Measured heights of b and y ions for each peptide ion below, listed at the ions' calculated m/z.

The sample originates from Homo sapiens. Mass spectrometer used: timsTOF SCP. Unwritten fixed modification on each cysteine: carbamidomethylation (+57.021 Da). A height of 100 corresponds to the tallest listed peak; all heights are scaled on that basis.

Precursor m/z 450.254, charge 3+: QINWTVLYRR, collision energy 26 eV
242.150 42 b2
247.645 28 y3^2+
304.187 48 y4^2+
331.220 43 y2
353.722 45 y5^2+
404.245 51 y6^2+
494.283 33 y3
497.285 35 y7^2+
554.307 100 y8^2+
607.367 29 y4
610.849 37 y9^2+
706.436 27 y5
807.484 32 y6
855.472 25 b7

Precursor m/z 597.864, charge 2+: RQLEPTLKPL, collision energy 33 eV
229.155 100 y2
357.250 87 y3
527.294 87 b4
668.434 57 y6
725.394 42 b6
838.478 55 b7
966.573 41 b8

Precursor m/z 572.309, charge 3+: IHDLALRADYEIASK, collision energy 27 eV
251.150 47 b2
366.177 57 b3
649.330 100 b11^2+
710.372 57 y6
732.888 63 y13^2+
801.418 73 y14^2+

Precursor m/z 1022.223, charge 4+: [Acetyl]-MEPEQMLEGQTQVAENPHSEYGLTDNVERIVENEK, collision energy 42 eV
303.101 100 b2
400.154 58 b3
529.196 85 b4
618.309 26 y5
657.255 82 b5
723.365 27 y12^2+
788.295 79 b6
808.418 80 y14^2+
901.379 42 b7
1030.422 27 b8
1066.516 94 y18^2+

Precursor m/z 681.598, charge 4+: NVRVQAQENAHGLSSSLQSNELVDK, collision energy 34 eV
361.208 39 y3
466.738 99 y8^2+
474.292 48 y4
603.335 75 y5
624.316 69 b11^2+
653.828 76 y12^2+
668.384 88 b6
709.368 100 b13^2+
717.378 50 y6
752.884 43 b14^2+
796.400 38 b15^2+
796.442 58 b7
804.410 62 y7
839.916 52 b16^2+
896.458 65 b17^2+
932.468 7 y8
1061.025 50 b20^2+